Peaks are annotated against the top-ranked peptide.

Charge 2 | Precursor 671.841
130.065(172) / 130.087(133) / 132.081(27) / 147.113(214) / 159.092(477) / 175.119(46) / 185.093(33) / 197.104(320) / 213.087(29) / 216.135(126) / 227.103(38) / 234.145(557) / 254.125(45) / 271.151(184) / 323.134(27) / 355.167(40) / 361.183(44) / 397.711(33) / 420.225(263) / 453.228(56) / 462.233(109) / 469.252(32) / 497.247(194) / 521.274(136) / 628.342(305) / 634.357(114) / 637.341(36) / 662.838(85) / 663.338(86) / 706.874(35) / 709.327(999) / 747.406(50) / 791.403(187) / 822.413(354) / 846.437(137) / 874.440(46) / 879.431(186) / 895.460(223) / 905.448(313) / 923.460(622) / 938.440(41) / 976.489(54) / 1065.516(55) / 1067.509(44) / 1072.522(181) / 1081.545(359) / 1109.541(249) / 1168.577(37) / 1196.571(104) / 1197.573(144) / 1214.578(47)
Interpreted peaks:
y1: 147.113
y2: 234.145
y3: 420.225
y4: 521.274
y5: 634.357
y7: 846.437
y9: 1072.522
b2: 271.151
b4: 497.247
b6: 709.327
b6++: 355.167
b7: 822.413
b8: 923.460
b8++: 462.233
b9: 1109.541
b10: 1196.571
y1-NH3: 130.087
y2-H2O: 216.135
b2-NH3: 254.125
b8-H2O: 905.448
b8-H2O++: 453.228
a4: 469.252
a8: 895.460
a9: 1081.545
a10: 1168.577
parent-H2O++: 662.838
int. PD-CO: 185.093
int. PD: 213.087
int. PE: 227.103
imm W: 159.092
parent-H2O++ iso1: 663.338
b10 iso1: 1197.573
Potential peptides:
* (cam)-GRPEPDITWSK: leaning

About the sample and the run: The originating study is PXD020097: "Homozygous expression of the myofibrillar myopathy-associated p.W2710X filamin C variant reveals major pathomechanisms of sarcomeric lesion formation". Derived from Mus musculus. Recorded for this sample: material: soleus muscle fiber sarcoplasm, laser-microdissected; extract: tryptic digest. Protein cleavage by trypsin. Spectra from Q Exactive.